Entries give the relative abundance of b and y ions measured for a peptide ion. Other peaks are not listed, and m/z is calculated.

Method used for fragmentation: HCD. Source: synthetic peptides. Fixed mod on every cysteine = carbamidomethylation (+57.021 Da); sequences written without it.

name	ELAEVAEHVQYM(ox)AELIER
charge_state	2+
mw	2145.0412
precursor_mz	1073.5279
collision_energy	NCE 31
mz & Rel. Int. & assignment \\
175.119 & 58 & y1 \\
243.134 & 36 & b2 \\
304.162 & 26 & y2 \\
314.171 & 37 & b3 \\
417.246 & 22 & y3 \\
443.214 & 78 & b4 \\
530.330 & 42 & y4 \\
542.282 & 30 & b5 \\
613.319 & 29 & b6 \\
659.372 & 10 & y5 \\
702.851 & 61 & y11++ \\
730.409 & 36 & y6 \\
742.362 & 30 & b7 \\
767.372 & 11 & y12++ \\
802.891 & 49 & y13++ \\
852.425 & 54 & y14++ \\
877.445 & 16 & y7 \\
879.421 & 89 & b8 \\
916.946 & 18 & y15++ \\
952.465 & 40 & y16++ \\
978.489 & 81 & b9 \\
1009.007 & 13 & y17++ \\
1040.508 & 51 & y8 \\
1106.548 & 36 & b10 \\
1168.567 & 100 & y9 \\
1267.635 & 69 & y10 \\
1269.611 & 19 & b11 \\
1404.694 & 65 & y11 \\
1533.737 & 35 & y12 \\
1604.774 & 56 & y13 \\
1616.726 & 7 & b14 \\
1703.842 & 12 & y14 \\
$$$$

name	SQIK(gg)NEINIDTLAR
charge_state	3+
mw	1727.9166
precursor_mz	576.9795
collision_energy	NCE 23
mz & Rel. Int. & assignment \\
175.119 & 3 & y1 \\
216.098 & 67 & b2 \\
246.156 & 6 & y2 \\
329.182 & 17 & b3 \\
344.703 & 5 & y6++ \\
359.240 & 6 & y3 \\
401.725 & 10 & y7++ \\
407.706 & 10 & b6++ \\
458.267 & 5 & y8++ \\
460.288 & 23 & y4 \\
464.248 & 13 & b7++ \\
521.270 & 18 & b8++ \\
571.320 & 29 & b4 \\
575.315 & 100 & y5 \\
577.812 & 13 & b9++ \\
579.809 & 4 & y10++ \\
635.325 & 4 & b10++ \\
685.363 & 4 & b5 \\
685.849 & 2 & b11++ \\
688.399 & 39 & y6 \\
700.878 & 44 & y11++ \\
757.420 & 76 & y12++ \\
802.442 & 85 & y7 \\
814.405 & 27 & b6 \\
915.526 & 5 & y8 \\
927.489 & 11 & b7 \\
1041.532 & 11 & b8 \\
1044.568 & 1 & y9 \\
1158.611 & 4 & y10 \\
$$$$

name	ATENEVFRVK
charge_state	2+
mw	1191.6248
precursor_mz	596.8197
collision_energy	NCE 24
mz & Rel. Int. & assignment \\
147.113 & 30 & y1 \\
173.092 & 40 & b2 \\
246.181 & 17 & y2 \\
302.135 & 9 & b3 \\
402.282 & 31 & y3 \\
416.178 & 14 & b4 \\
446.256 & 47 & y7++ \\
474.233 & 19 & b8++ \\
510.777 & 100 & y8++ \\
545.220 & 29 & b5 \\
549.351 & 72 & y4 \\
561.301 & 91 & y9++ \\
644.289 & 9 & b6 \\
648.419 & 90 & y5 \\
777.462 & 49 & y6 \\
891.505 & 79 & y7 \\
947.458 & 26 & b8 \\
1020.547 & 61 & y8 \\
1046.526 & 35 & b9 \\
$$$$

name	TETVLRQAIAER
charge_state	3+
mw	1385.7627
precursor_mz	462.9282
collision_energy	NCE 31
mz & Rel. Int. & assignment \\
175.119 & 8 & y1 \\
231.098 & 15 & b2 \\
332.145 & 1 & b3 \\
375.199 & 6 & y3 \\
422.243 & 4 & y7++ \\
478.785 & 14 & y8++ \\
488.283 & 4 & y4 \\
528.320 & 17 & y9++ \\
559.320 & 3 & y5 \\
578.844 & 100 & y10++ \\
643.365 & 18 & y11++ \\
687.378 & 4 & y6 \\
$$$$

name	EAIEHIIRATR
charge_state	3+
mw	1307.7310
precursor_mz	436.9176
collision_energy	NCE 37
mz & Rel. Int. & assignment \\
175.119 & 29 & y1 \\
201.087 & 11 & b2 \\
252.156 & 6 & y4++ \\
276.167 & 5 & y2 \\
308.698 & 20 & y5++ \\
314.171 & 1 & b3 \\
347.204 & 15 & y3 \\
365.240 & 43 & y6++ \\
433.770 & 100 & y7++ \\
481.775 & 2 & b8++ \\
498.291 & 98 & y8++ \\
503.305 & 4 & y4 \\
554.833 & 35 & y9++ \\
590.352 & 12 & y10++ \\
616.389 & 5 & y5 \\
729.473 & 5 & y6 \\
$$$$

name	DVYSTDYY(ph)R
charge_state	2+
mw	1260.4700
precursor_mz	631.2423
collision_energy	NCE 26
mz & Rel. Int. & assignment \\
175.119 & 4 & y1 \\
215.103 & 41 & b2 \\
378.166 & 15 & b3 \\
399.147 & 4 & y5++ \\
418.149 & 7 & y2 \\
442.663 & 3 & y6++ \\
465.198 & 5 & b4 \\
524.195 & 34 & y7++ \\
581.212 & 21 & y3 \\
696.239 & 32 & y4 \\
797.287 & 61 & y5 \\
884.319 & 100 & y6 \\
1047.382 & 75 & y7 \\
$$$$